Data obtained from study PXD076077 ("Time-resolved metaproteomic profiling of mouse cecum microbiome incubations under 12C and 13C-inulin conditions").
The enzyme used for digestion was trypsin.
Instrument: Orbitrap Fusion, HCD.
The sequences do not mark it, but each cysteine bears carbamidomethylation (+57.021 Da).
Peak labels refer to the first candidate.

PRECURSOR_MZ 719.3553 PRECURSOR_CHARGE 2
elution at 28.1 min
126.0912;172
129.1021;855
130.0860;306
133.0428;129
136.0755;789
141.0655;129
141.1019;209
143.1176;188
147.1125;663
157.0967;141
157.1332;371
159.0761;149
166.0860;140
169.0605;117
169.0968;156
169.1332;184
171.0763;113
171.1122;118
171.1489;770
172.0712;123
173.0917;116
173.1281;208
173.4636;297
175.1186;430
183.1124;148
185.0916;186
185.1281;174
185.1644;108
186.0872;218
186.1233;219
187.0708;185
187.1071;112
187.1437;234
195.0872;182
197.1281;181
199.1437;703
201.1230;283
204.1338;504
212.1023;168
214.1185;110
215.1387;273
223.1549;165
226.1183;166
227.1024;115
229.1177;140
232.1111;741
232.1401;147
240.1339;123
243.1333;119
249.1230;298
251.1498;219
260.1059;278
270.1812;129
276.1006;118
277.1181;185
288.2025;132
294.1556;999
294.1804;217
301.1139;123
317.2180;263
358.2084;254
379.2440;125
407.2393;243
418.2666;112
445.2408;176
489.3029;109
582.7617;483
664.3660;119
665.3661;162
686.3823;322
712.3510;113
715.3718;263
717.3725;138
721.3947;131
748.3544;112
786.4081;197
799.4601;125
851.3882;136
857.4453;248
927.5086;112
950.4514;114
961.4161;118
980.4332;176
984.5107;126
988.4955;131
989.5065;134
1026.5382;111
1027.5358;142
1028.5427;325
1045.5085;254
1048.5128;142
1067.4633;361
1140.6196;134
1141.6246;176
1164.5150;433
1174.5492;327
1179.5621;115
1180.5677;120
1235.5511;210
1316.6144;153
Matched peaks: y1 = 147.1125; y3 = 358.2084; y4 = 445.2408; y7 = 686.3823; y8 = 799.4601; b2 = 277.1181; y1-H2O = 129.1021; y1-NH3 = 130.0860; a2 = 249.1230
Possible identities: {"FESM[+15.9949]QIGLASPNK": "very likely, 90%"}
Elemental formula: C62H100N16O21S
Matched intensity: 14%
Bond coverage: 6 of 12
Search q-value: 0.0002
Precursor neutral mass: 1436.696 Da
Order not shown by the fragments: F1-E2, S3-Q5, G7-A9, P11-N12